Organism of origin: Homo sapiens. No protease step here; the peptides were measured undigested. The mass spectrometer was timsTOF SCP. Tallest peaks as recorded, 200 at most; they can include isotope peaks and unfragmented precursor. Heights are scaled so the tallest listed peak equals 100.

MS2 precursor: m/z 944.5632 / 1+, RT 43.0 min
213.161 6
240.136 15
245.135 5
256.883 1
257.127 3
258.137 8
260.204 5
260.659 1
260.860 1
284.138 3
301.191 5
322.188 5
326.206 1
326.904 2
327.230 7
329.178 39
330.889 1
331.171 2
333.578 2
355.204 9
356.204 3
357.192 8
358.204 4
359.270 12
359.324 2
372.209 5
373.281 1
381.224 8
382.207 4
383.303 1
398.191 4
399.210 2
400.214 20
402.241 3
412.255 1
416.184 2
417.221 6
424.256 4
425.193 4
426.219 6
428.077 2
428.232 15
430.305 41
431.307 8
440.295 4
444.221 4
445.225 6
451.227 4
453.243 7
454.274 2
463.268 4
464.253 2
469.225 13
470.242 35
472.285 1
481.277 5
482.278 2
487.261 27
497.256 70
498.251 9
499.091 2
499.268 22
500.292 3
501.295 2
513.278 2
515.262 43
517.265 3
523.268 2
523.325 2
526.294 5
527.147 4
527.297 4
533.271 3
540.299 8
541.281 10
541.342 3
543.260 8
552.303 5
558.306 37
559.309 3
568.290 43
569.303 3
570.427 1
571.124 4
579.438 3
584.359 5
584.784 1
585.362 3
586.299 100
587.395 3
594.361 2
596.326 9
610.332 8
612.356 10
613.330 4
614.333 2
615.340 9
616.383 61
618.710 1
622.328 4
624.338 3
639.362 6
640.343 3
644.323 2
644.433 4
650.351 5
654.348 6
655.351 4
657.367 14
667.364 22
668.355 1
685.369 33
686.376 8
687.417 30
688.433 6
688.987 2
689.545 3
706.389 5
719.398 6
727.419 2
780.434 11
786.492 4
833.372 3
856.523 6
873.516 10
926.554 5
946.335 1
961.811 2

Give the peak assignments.
260.204: y2+
359.270: y3+
430.305: y4+
616.383: y5+
687.417: y6+
786.492: y7+
873.516: y8+
329.178: b4+
515.262: b5+
586.299: b6+
685.369: b7+
497.256: b5-H2O+
568.290: b6-H2O+
667.364: b7-H2O+
780.434: b8-H2O+
301.191: a4+
487.261: a5+
558.306: a6+
657.367: a7+
926.554: p-H2O+
213.161: int VL
357.192: int VAW
428.232: int VAWA
444.221: int SVAW
431.307: y4+ isotope
498.251: b5-H2O+ isotope
559.309: a6+ isotope
569.303: b6-H2O+ isotope
686.376: b7+ isotope

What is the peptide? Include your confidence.
ASVAWAVLK [99%]

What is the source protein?
Contactin-associated protein-like 3B (CNTNAP3B, Q96NU0), residues 2 to 10 (other genes whose proteins hold it: 1).

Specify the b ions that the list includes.
b4, b5, b6 and b7.